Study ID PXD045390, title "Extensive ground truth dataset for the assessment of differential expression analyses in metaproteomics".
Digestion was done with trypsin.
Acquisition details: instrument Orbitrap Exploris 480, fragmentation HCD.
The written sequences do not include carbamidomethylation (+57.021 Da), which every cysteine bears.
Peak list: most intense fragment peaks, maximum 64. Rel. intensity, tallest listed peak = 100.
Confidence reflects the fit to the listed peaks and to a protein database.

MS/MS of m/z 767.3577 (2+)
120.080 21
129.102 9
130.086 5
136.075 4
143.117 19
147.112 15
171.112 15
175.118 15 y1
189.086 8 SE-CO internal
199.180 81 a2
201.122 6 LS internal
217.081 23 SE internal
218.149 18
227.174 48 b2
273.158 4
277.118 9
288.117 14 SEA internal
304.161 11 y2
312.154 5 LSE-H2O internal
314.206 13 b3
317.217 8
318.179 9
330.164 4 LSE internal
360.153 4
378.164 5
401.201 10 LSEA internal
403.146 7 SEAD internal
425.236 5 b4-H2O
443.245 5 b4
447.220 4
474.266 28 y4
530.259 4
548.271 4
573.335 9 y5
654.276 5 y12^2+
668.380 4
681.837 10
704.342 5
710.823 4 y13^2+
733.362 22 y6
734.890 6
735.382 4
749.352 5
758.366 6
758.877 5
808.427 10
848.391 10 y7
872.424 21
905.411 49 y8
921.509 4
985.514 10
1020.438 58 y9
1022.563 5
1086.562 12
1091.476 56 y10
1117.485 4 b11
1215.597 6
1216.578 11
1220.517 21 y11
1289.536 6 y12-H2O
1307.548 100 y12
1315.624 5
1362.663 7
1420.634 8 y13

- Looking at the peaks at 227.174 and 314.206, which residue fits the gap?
  The two peaks differ by 87.032; this matches serine (S), residue mass 87.032.

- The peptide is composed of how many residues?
  It contains 14 residues.

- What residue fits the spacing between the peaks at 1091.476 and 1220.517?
  For a gap of 129.041, the match is glutamate (E), with residue mass 129.043.

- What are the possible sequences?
  ILSEADGDCVGIER
Confidence: probable
Likely interfering peptide: AVFETLGM[Oxidation]HDVVAK/2 at m/z 766.89, with y1 147.11, b2 171.11, y2 218.15, y3 317.22, b3 318.18, b4 447.22, b5 548.27, y8 872.42, y9 985.51, y10 1086.56, y11 1215.60, b12 1315.62, y12 1362.66